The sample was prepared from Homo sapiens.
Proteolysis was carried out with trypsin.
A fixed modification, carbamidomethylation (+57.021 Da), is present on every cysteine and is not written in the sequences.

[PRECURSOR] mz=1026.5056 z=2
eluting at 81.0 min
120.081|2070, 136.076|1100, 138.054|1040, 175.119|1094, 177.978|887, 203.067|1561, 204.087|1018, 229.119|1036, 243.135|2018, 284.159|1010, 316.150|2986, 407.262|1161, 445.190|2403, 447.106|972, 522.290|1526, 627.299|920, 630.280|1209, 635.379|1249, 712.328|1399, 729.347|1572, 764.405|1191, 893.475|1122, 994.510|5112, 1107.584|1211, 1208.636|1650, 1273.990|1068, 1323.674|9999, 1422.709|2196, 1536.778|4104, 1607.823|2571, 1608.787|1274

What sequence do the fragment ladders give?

A neutral mass of 2050.997 Da follows from the precursor at m/z 1026.5056 with charge 2+.

Start at 19.018 (water plus a proton) and follow the y series from the C-terminus:
y? 407.262: +388.244 = a gap that this step does not resolve
y? 522.290: +115.028 = D
y? 635.379: +113.089 = L/I
y? 764.405: +129.026 = E
y? 994.510: +230.105 = a gap, perhaps E + T, or M + V
y? 1107.584: +113.074 = L/I
y? 1208.636: +101.052 = T
y? 1323.674: +115.038 = D
y? 1536.778: +213.104 = a gap, perhaps G + R, or N + V
y? 1607.823: +71.045 = A
Whole peptide (MH+) minus the last y ion: 444.18 = a gap that this step does not resolve

The b series goes from the N-terminus, and its starting value is a proton (1.007):
b2 203.067: +202.060 = a gap, perhaps A + M, or D + S
b3 316.150: +113.083 = L/I
b4 445.190: +129.040 = E
b6 630.280: +185.090 = a gap, perhaps A + N, or G + Q
b7 729.347: +99.067 = V

The complement of y 1536.778 lies 114.05 from b 630.280: N

Sequence with mass gaps: (202.060 Da)LEANVDTL(230.105 Da)ELD(388.244 Da). I and L are not distinguished.

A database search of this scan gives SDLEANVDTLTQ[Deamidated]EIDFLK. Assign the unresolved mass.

- SD: calculated 202.059, observed 202.060
- TQ[Deamidated]: calculated 230.090, observed 230.105
- FLK: calculated 388.247, observed 388.244
Whole peptide: calculated 2050.995 Da, measured 2050.997.

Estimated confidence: high, 98%
Fragment annotation: {"120.081": "imm F", "203.067": "b2", "229.119": "int(DL)", "243.135": "int(LE)", "316.150": "b3", "407.262": "y3", "445.190": "b4", "522.290": "y4", "630.280": "b6", "635.379": "y5", "712.328": "b7-NH3", "729.347": "b7", "764.405": "y6", "893.475": "y7", "994.510": "y8", "1107.584": "y9", "1208.636": "y10", "1323.674": "y11", "1422.709": "y12", "1536.778": "y13", "1607.823": "y14"}